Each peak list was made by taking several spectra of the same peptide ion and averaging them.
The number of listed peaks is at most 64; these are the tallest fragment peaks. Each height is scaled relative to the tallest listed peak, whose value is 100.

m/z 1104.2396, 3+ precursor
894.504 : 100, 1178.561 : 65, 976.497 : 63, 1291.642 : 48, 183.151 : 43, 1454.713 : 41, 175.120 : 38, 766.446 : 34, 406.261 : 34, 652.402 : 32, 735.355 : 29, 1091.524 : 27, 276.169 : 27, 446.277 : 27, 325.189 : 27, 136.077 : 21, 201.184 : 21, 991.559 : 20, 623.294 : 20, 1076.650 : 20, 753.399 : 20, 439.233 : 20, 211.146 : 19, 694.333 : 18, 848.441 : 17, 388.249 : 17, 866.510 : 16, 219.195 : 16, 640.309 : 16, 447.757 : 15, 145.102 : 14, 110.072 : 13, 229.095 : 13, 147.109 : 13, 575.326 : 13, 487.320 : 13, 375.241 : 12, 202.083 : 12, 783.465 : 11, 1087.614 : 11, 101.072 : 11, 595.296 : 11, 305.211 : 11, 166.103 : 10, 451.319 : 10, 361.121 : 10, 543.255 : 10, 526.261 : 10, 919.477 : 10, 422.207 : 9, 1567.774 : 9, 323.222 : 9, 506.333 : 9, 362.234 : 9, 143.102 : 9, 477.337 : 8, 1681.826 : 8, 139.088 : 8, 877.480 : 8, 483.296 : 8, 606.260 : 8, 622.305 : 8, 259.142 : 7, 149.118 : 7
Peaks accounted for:
ion	m/z
y1 +R	175.120
y2 +T	276.169
y3 +V	375.241
y4 +A	446.277
y5 +E	575.326
y6 +C(cam)	735.355
y7 +L	848.441
y8 +A	919.477
y9 +G	976.497
y10 +D	1091.524
y11 +S	1178.561
y12 +L	1291.642
y13 +Y	1454.713
y14 +L	1567.774
y15 +N	1681.826
b1 +(itraq8)-T	406.261
b3 +VF	652.402
b4 +N	766.446
b5 +Q	894.504
b6 +P	991.559
y2-NH3	259.142
b2-H2O	487.320
b5-NH3	877.480
b7-NH3	1087.614
a2	477.337
a5	866.510
int(PI-CO)	183.151
int(NS)	202.083
int(PI)	211.146
int(NN)	229.095
int(PLN)	325.189
int(C(cam)EA)	361.121
int(PLNN)	439.233
int(PLNNS)	526.261
int(PLNNSN)	640.309
imm Q	101.072
imm Y	136.077
tag ion	305.211
Ranking: {"(itraq8)-TVFNQPIPLNNSNLYLSDGALC(cam)EAVTR": "99%"}
Modified residues: an iTRAQ 8-plex tag on the N-terminus and carbamidomethylation on C22 | Chemical formula: C138[13C]7H232N39[15N]O46S | Calculated mass: 3309.6970 Da | Matched intensity: 74% | Backbone bonds with an ion: 20 of 26 | Protein's organism: Escherichia coli | Order not shown by the fragments: V2-F3, I7-S12

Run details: The sample was taken from Escherichia coli. Peptides were fragmented with HCD.